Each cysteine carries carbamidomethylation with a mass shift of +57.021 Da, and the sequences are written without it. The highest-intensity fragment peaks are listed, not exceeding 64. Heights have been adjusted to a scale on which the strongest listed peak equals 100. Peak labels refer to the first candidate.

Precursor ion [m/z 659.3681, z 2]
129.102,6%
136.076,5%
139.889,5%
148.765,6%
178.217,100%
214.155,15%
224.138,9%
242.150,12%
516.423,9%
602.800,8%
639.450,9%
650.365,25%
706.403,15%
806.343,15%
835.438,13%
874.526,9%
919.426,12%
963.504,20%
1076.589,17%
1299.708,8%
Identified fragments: y5 706.403, y6 835.438, y7 963.504, y8 1076.589, b2 242.150, b2-H2O 224.138, a2 214.155, precursor-H2O 2+ 650.365
Call: QLLQEK[GG]AAFR
Assignment confidence: very likely
Monoisotopic mass: 1316.7201 Da; Mass error: +1.2 ppm; Taxon: Homo sapiens

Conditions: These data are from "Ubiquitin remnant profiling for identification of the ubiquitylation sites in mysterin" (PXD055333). Biological source: Homo sapiens. Conditions of this sample: strain: HEK293T; material: cells; genotype: mysterin RING finger mutant (H4014N) overexpression; extract: K-ε-GG ubiquitin remnant peptide enrichment. Enzyme: trypsin. Fragment spectra were generated by HCD and measured on Orbitrap Fusion Lumos.